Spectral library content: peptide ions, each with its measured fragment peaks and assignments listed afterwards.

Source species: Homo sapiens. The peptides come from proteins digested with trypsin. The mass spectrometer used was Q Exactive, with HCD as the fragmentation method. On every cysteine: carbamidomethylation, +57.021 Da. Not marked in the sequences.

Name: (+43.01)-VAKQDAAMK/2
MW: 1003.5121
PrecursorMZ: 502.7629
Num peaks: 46
72.08 17 immonium V
84.08 18 immonium K-NH3
101.11 1 immonium K
104.05 18 immonium M
115.08 2
115.09 31 a1
129.10 71 y1-H2O
130.09 17 y1-NH3
143.08 29 b1
143.12 7
147.11 37 y1
171.11 7
200.14 15 int. AK
214.12 5 b2
260.14 3 y2-H2O
278.15 16 y2
299.21 1
315.13 1 int. QDA
349.19 2 y3
386.17 4 int. QDAA
387.69 5 y7-NH3 2+
396.21 30 y7 2+
409.25 1
420.23 17 y4
423.21 4 y8-NH3 2+
431.73 42 y8 2+
443.22 5 int. AKQD
472.75 4
481.26 100
494.25 22 precursor-NH3 2+
514.26 9
535.25 12 y5
542.29 2
568.28 2 b5-NH3
585.30 19 b5
645.30 9 y6-H2O
646.29 10 y6-NH3
656.34 2 b6
663.31 44 y6
684.37 6
710.35 1 b7-NH3
716.33 8
727.37 2 b7
791.41 21 y7
815.41 4
862.44 34 y8
Estimated confidence: strong